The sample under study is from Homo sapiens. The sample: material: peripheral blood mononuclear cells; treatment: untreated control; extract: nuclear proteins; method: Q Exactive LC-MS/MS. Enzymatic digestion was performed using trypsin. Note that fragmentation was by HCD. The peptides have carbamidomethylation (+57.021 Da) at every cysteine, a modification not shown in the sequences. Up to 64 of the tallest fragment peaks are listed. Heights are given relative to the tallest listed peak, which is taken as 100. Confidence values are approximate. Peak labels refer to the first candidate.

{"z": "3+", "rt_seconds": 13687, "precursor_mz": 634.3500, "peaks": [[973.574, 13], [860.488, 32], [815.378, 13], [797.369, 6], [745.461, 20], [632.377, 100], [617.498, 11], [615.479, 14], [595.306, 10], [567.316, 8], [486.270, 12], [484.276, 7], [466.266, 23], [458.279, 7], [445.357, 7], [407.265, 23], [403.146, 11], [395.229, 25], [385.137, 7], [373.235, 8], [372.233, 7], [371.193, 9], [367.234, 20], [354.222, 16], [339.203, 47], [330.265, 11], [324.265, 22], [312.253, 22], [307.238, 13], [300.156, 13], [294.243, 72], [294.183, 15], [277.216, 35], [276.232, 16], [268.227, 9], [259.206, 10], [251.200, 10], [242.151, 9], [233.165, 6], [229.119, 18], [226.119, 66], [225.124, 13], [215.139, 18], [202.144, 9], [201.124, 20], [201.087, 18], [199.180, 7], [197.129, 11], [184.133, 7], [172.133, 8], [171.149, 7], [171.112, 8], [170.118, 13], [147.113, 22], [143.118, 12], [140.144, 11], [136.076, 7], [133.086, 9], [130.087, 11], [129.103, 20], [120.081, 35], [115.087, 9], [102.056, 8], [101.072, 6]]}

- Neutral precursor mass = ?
  1900.028 Da; that is (m/z − 1.00728) times 3.

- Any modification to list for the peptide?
  No.

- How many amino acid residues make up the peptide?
  Peptide length = 17 residues.

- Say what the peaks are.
  101.072 is immonium Q | 102.056 is a1 | 120.081 is immonium F | 129.103 is y1-H2O | 130.087 is y1-NH3 | 147.113 is y1 | 215.139 is a2 | 225.124 is b2-H2O | 242.151 is int(GLA) | 294.183 is y2 | 300.156 is b3 | 339.203 is int(IPQ) | 371.193 is int(GLAE) | 373.235 is y6++ | 395.229 is b4-H2O | 403.146 is int(AESD) | 407.265 is y3 | 466.266 is b5-H2O | 484.276 is b5 | 486.270 is int(PQLF) | 595.306 is b6-H2O | 632.377 is y5 | 745.461 is y6 | 797.369 is b8-H2O | 815.378 is b8 | 860.488 is y7 | 973.574 is y8

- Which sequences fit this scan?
  ELGLAESDIIDIPQLFK
Confidence in the match: 99%

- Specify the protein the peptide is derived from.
  Protein-arginine deiminase type-4 (PADI4, Q9UM07), residues 556 to 572.

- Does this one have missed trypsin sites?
  None.

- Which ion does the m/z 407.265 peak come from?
  m/z 407.265, ion y3, the last 3 residues (LFK), charge 1+.

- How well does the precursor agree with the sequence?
  Since the calculated m/z is 634.3471, the error works out to +4.6 ppm.